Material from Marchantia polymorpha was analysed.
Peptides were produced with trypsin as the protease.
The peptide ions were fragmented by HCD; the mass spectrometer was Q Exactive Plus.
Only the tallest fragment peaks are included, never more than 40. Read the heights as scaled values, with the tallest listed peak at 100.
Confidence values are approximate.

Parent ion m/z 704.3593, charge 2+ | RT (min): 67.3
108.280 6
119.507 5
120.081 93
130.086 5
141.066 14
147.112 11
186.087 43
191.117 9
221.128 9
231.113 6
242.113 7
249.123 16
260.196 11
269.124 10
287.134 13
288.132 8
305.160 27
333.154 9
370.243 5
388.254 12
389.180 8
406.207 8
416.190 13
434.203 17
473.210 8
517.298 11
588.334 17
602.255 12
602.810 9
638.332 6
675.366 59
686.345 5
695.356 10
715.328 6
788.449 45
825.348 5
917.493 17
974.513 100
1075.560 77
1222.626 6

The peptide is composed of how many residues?
A total of 14 residues.

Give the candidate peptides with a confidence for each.
GGAFTGEISAEQLK
Est. probability: 0.99

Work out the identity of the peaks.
{"F immonium": 120.081, "y1-NH3": 130.086, "y1": 147.112, "b3": 186.087, "FT-CO internal": 221.128, "FT-H2O internal": 231.113, "FT internal": 249.123, "y2": 260.196, "a4": 305.160, "b4": 333.154, "y3-H2O": 370.243, "y3": 388.254, "a5": 406.207, "b5-H2O": 416.190, "b5": 434.203, "b6-H2O": 473.210, "y4": 517.298, "y5": 588.334, "b7-H2O": 602.255, "y11-H2O(2+)": 602.810, "y12-H2O(2+)": 638.332, "y6": 675.366, "precursor-H2O(2+)": 695.356, "y7": 788.449, "y8": 917.493, "y9": 974.513, "y10": 1075.560, "y11": 1222.626}

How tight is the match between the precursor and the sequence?
Since the calculated m/z is 704.3594, the error works out to -0.1 ppm.

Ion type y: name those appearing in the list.
y1, y2, y3, y4, y5, y6, y7, y8, y9, y10 and y11.

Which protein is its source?
Triosephosphate isomerase (AXG93_1467s1070, A0A176WM57), residues 169 to 182 (other genes whose proteins hold it: 1).